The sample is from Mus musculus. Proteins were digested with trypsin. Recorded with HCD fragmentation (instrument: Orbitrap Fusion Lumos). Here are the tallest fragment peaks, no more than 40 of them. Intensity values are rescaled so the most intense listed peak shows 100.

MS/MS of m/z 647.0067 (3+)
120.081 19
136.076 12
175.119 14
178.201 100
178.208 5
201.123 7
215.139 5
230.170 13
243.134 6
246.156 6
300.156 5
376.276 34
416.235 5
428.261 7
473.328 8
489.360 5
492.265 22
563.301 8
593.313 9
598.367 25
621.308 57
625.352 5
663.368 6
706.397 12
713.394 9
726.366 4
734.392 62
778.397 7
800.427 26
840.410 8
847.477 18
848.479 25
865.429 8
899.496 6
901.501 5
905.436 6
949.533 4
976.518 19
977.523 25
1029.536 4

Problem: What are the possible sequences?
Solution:
1. [TMT6plex]-FDEILEVSDGIM[Oxidation]VAR 99%

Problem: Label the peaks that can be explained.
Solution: imm(F) 120.081; y1 175.119; tag ion 230.170; y2 246.156; y4-CH4SO 428.261; b2 492.265; a3 593.313; y6-CH4SO 598.367; b3 621.308; a4 706.397; y7-CH4SO 713.394; b4 734.392; y8-CH4SO 800.427; b5 847.477; y9-CH4SO 899.496; b6 976.518

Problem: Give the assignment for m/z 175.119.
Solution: You are looking at y1 at m/z 175.119, which corresponds to the last residue (R), charge 1+.

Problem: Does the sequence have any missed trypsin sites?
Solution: No missed cleavages.